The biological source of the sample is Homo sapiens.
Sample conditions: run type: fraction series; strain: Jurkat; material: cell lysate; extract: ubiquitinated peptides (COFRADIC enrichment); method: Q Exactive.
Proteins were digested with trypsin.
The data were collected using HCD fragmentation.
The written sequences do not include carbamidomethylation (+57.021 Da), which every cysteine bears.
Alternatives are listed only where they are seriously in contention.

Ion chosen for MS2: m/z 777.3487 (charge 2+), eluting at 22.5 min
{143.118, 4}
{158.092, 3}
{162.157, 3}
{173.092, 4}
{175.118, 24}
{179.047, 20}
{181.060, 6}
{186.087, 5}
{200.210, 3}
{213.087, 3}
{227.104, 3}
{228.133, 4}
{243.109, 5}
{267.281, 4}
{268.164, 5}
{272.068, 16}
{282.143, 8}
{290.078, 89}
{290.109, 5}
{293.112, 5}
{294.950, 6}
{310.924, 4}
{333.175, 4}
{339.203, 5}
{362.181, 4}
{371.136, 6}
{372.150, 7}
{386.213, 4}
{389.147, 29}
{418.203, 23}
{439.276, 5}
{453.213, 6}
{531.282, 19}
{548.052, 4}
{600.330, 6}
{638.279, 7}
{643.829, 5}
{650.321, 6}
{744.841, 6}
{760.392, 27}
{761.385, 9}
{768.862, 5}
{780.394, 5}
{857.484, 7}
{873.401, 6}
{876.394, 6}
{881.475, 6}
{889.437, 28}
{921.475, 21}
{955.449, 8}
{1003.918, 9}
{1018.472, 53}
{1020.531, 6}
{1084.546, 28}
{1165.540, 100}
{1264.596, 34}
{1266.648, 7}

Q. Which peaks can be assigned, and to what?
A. y1 +R (175.118), y4 +GGE (418.203), y5 +I (531.282), y7 +TQ (760.392), y8 +E (889.437), y9 +E (1018.472), y10 +F (1165.540), y11 +V (1264.596), b2 +CQ(deam) (290.078), b3 +V (389.147), y1-NH3 (158.092), b2-H2O (272.068), b3-H2O (371.136), int(IGG) (228.133)

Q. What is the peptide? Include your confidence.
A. CQ(deam)VFEETQIGGER
Match confidence: secure

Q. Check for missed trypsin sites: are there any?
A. None present.

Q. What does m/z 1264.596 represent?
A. mz=1264.596; ion=y11; description=the last 11 residues (VFEETQIGGER), charge 1+

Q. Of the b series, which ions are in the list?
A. b2 and b3.

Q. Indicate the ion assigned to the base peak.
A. At m/z 1165.540: y10, corresponding to the last 10 residues (FEETQIGGER), charge 1+.